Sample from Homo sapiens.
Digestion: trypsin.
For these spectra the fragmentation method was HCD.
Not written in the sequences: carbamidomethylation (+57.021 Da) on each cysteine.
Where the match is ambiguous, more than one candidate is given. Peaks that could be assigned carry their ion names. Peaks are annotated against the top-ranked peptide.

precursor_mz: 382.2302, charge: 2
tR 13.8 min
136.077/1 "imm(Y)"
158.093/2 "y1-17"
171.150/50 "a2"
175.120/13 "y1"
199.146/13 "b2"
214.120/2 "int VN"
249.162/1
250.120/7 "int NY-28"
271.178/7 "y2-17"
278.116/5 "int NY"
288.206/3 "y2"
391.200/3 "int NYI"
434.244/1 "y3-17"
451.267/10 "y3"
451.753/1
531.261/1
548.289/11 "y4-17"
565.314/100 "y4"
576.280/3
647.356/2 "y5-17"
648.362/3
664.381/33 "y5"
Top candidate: VVNYIR, 0.98
Chemical formula: C35H58N10O9
Monoisotopic mass: 762.4388 Da
Precursor error: +9.2 ppm
Intensity explained: 97%
Bonds covered: 5 of 5
Observed mass: 762.446 Da
Residues whose order the peaks leave open: none